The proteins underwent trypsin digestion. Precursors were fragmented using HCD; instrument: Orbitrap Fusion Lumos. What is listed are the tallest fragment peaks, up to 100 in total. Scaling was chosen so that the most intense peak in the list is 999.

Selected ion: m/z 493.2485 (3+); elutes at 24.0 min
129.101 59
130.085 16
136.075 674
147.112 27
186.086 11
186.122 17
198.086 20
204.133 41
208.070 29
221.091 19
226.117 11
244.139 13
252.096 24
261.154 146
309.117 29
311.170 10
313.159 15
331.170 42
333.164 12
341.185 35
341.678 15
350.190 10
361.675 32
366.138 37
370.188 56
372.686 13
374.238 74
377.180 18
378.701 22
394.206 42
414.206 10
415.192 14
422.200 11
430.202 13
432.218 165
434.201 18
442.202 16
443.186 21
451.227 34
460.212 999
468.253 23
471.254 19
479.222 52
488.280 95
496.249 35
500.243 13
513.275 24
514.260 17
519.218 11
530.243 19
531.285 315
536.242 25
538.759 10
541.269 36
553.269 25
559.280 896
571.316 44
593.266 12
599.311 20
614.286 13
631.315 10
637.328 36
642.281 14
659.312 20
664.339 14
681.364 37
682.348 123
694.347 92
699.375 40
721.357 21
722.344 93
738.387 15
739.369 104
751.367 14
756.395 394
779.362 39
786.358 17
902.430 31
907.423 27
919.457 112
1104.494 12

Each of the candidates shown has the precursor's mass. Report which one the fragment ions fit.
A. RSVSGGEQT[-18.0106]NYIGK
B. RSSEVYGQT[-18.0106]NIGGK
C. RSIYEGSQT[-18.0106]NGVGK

B, that is, RSSEVYGQT[-18.0106]NIGGK. For the b and y ions, the match counts are 4 for A, 20 for B and 3 for C.

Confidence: 0.90
Labelled peaks:
  147.11 y1
  204.13 y2
  261.15 y3
  374.24 y4
  488.28 y5
  571.32 y6
  699.38 y7
  350.19 y7²⁺
  756.40 y8
  378.70 y8²⁺
  919.46 y9
  244.14 b2
  331.17 b3
  460.21 b4
  559.28 b5
  722.34 b6
  361.68 b6²⁺
  779.36 b7
  907.42 b8
  1104.49 b10
  129.10 y1-H2O
  130.09 y1-NH3
  186.12 y2-H2O
  471.25 y5-NH3
  681.36 y7-H2O
  682.35 y7-NH3
  341.19 y7-H2O²⁺
  341.68 y7-NH3²⁺
  738.39 y8-H2O
  739.37 y8-NH3
  370.19 y8-NH3²⁺
  902.43 y9-NH3
  451.23 y9-H2O²⁺
  313.16 b3-H2O
  442.20 b4-H2O
  443.19 b4-NH3
  541.27 b5-H2O
  432.22 a4
  531.29 a5
  694.35 a6
  751.37 a7
  186.09 int(GQ)
  198.09 int(T[-18.0106]N)
  221.09 int(YG)
  311.17 int(T[-18.0106]NI)
  136.08 Y immonium